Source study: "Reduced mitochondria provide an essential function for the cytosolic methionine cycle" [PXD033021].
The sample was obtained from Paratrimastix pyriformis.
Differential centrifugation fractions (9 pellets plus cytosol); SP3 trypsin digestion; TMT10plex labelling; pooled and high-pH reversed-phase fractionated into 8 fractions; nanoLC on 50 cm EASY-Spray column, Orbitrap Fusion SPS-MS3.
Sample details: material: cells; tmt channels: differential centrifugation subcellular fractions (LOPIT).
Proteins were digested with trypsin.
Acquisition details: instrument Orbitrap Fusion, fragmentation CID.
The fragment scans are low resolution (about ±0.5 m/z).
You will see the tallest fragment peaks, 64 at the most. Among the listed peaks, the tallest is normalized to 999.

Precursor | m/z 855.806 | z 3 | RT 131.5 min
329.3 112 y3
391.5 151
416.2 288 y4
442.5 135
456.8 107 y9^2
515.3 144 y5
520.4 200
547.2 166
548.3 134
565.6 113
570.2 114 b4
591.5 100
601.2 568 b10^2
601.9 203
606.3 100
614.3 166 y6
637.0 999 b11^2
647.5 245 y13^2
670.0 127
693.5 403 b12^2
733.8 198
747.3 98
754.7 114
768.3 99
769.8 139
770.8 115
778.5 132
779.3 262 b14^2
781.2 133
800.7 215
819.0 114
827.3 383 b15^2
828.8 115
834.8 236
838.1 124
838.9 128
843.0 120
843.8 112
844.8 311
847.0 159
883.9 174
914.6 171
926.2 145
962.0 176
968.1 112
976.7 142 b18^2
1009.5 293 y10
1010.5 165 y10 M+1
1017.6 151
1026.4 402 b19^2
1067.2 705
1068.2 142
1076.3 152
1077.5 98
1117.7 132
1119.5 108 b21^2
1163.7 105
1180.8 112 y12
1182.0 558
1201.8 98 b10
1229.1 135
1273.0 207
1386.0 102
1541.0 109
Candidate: (+229.16)-LVAGTDAC(+57.02)LAAINGPAQVVVSGPR (0.90)
PTMs: a TMT 6/10/11-plex tag on the N-terminus and carbamidomethylation on C8
Elemental formula: C108[13C]4H190N31[15N]O34S
Calculated mass: 2564.3947 Da
Share of listed intensity explained: 41%
Bond coverage: 10 of 23
Taxon: Paratrimastix pyriformis
Neutral mass: 2564.396 Da